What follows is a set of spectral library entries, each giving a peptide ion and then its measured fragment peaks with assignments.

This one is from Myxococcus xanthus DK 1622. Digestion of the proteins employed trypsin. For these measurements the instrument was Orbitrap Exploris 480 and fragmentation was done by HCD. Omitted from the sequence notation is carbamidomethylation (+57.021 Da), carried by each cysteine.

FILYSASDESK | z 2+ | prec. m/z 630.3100
mz:258.124 ab:0.021
mz:259.142 ab:0.017
mz:261.160 ab:0.700 b2+
mz:276.157 ab:0.020
mz:277.154 ab:0.055 int LY
mz:286.140 ab:0.016
mz:312.156 ab:0.021
mz:313.189 ab:0.034
mz:329.222 ab:0.019
mz:332.109 ab:0.019 int SDE
mz:338.182 ab:0.021
mz:345.177 ab:0.031 y3-H2O+
mz:356.193 ab:0.370
mz:363.188 ab:0.061 y3+
mz:371.232 ab:0.026
mz:373.220 ab:0.094
mz:374.244 ab:0.144 b3+
mz:399.222 ab:0.016
mz:424.220 ab:0.016
mz:427.229 ab:0.035
mz:444.256 ab:0.021
mz:472.167 ab:0.020
mz:478.213 ab:0.057 y4+
mz:490.178 ab:0.028
mz:491.234 ab:0.027 y9-H2O++
mz:509.311 ab:0.016
mz:513.354 ab:0.028
mz:515.299 ab:0.021
mz:565.244 ab:0.112 y5+
mz:574.314 ab:0.065
mz:586.316 ab:0.028
mz:593.321 ab:0.018
mz:596.282 ab:0.026
mz:602.336 ab:0.017
mz:607.298 ab:0.018
mz:612.329 ab:0.046
mz:613.308 ab:0.121
mz:620.826 ab:0.017
mz:621.838 ab:0.017
mz:636.284 ab:0.135 y6+
mz:650.860 ab:0.140
mz:705.299 ab:0.028 y7-H2O+
mz:723.316 ab:0.602 y7+
mz:766.332 ab:0.016
mz:772.401 ab:0.017
mz:772.739 ab:0.030
mz:773.074 ab:0.027
mz:774.452 ab:0.019
mz:775.446 ab:0.030
mz:777.398 ab:0.057
mz:797.944 ab:0.018
mz:812.482 ab:0.016
mz:868.368 ab:0.045 y8-H2O+
mz:877.508 ab:0.038
mz:886.378 ab:0.682 y8+
mz:890.481 ab:0.056
mz:903.488 ab:0.018
mz:904.500 ab:0.023
mz:968.517 ab:0.021
mz:981.451 ab:0.053 y9-H2O+
mz:999.463 ab:1.000 y9+
mz:1001.502 ab:0.041
mz:1019.527 ab:0.111
mz:1112.554 ab:0.046 y10+
Estimated probability: 0.99

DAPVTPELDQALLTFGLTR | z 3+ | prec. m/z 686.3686
mz:254.150 ab:0.097
mz:280.165 ab:0.091 int PVT-H2O
mz:284.124 ab:0.198 b3+
mz:298.177 ab:0.232 int PVT
mz:322.709 ab:0.077
mz:379.396 ab:0.080
mz:385.209 ab:0.094
mz:429.238 ab:0.088
mz:431.086 ab:0.078
mz:446.273 ab:0.378 y4+
mz:452.089 ab:0.077
mz:455.213 ab:0.193 int PELD
mz:476.244 ab:0.169
mz:532.797 ab:0.082
mz:583.275 ab:0.125 int PELDQ
mz:593.341 ab:0.453 y5+
mz:637.361 ab:0.083
mz:676.353 ab:0.096
mz:694.387 ab:1.000 y6+
mz:787.433 ab:0.114 y14++
mz:787.940 ab:0.182 y14++ iso1
mz:807.473 ab:0.697 y7+
mz:809.471 ab:0.138
mz:831.455 ab:0.088
mz:880.433 ab:0.092
mz:920.576 ab:0.182
mz:951.480 ab:0.210
mz:991.604 ab:0.243
mz:992.580 ab:0.127
mz:1024.617 ab:0.121
mz:1052.658 ab:0.116
mz:1119.651 ab:0.112 y10+
mz:1137.531 ab:0.104
Estimated probability: 0.99

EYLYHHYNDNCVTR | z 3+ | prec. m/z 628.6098
mz:265.118 ab:0.762 a2+
mz:274.187 ab:0.158
mz:275.127 ab:0.124 int HH
mz:276.169 ab:0.151 y2+
mz:293.114 ab:0.282 b2+
mz:296.527 ab:0.106
mz:301.129 ab:0.180 int YH
mz:301.665 ab:0.093
mz:322.765 ab:0.091
mz:375.235 ab:0.167 y3+
mz:486.726 ab:0.118
mz:496.255 ab:0.316
mz:504.225 ab:0.116
mz:522.250 ab:0.166
mz:531.574 ab:0.149
mz:535.269 ab:0.241 y4+
mz:552.248 ab:0.183
mz:555.293 ab:0.236
mz:565.296 ab:0.107
mz:584.316 ab:0.286
mz:589.759 ab:0.352 y9++
mz:596.293 ab:0.105
mz:597.316 ab:0.286
mz:600.350 ab:0.671
mz:607.302 ab:0.122
mz:611.300 ab:0.149
mz:616.607 ab:0.219
mz:617.266 ab:0.459
mz:619.309 ab:0.103
mz:619.816 ab:0.117
mz:620.294 ab:0.133
mz:622.603 ab:1.000 p-H2O+++
mz:640.768 ab:0.119
mz:649.311 ab:0.335 y5+
mz:649.773 ab:0.112 y10-NH3++
mz:650.294 ab:0.126
mz:651.335 ab:0.107
mz:658.279 ab:0.682 y10++
mz:658.792 ab:0.377
mz:666.287 ab:0.113 b10-H2O++
mz:688.323 ab:0.141
mz:739.814 ab:0.395 y11++
mz:740.321 ab:0.453 y11++ iso1
mz:746.294 ab:0.085 b11-H2O++
mz:746.798 ab:0.156
mz:764.337 ab:0.213 y6+
mz:769.427 ab:0.183
mz:796.353 ab:0.711 y12++
mz:797.370 ab:0.328
mz:825.379 ab:0.117 b6-H2O+
mz:833.414 ab:0.273
mz:877.899 ab:0.122 y13++
mz:878.401 ab:0.384
mz:879.387 ab:0.167
mz:893.406 ab:0.162
mz:942.541 ab:0.133
mz:1041.448 ab:0.322 y8+
mz:1178.511 ab:0.237 y9+
Estimated probability: 0.99

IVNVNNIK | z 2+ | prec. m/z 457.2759
mz:251.150 ab:0.270
mz:258.146 ab:0.095
mz:263.139 ab:0.126
mz:276.155 ab:0.065
mz:306.159 ab:0.074
mz:311.133 ab:0.112
mz:334.188 ab:0.117
mz:348.211 ab:0.060
mz:352.199 ab:0.127
mz:371.240 ab:0.196
mz:389.239 ab:0.074
mz:398.220 ab:0.101
mz:401.216 ab:0.056
mz:409.219 ab:0.049
mz:425.181 ab:0.049
mz:433.258 ab:0.079
mz:435.201 ab:0.076
mz:439.240 ab:0.093
mz:442.203 ab:0.081
mz:447.753 ab:1.000
mz:448.744 ab:0.059
mz:451.262 ab:0.050
mz:452.243 ab:0.160
mz:470.311 ab:0.081
mz:471.320 ab:0.099
mz:488.282 ab:0.114 y4+
mz:509.757 ab:0.154
mz:538.263 ab:0.109
mz:550.224 ab:0.067
mz:551.229 ab:0.087
mz:555.285 ab:0.061
mz:558.265 ab:0.123
mz:562.296 ab:0.057
mz:566.772 ab:0.069
mz:580.311 ab:0.177
mz:584.350 ab:0.151
mz:585.355 ab:0.271
mz:587.353 ab:0.127 y5+
mz:589.319 ab:0.125
mz:620.346 ab:0.050
mz:637.826 ab:0.061
mz:638.327 ab:0.076
mz:649.297 ab:0.279
mz:650.300 ab:0.516
mz:652.310 ab:0.059
mz:654.360 ab:0.127 b6+
mz:679.356 ab:0.065
mz:681.350 ab:0.071
mz:684.365 ab:0.083 y6-NH3+
mz:685.334 ab:0.055
mz:693.365 ab:0.048
mz:696.389 ab:0.118
mz:699.415 ab:0.068
mz:701.391 ab:0.749 y6+
mz:701.852 ab:0.058
mz:712.398 ab:0.108
mz:713.411 ab:0.361
mz:717.416 ab:0.058
mz:742.352 ab:0.255
mz:749.368 ab:0.128
mz:783.436 ab:0.049 y7-NH3+
mz:784.453 ab:0.110
mz:800.463 ab:0.271 y7+
mz:801.439 ab:0.170
Estimated probability: 0.99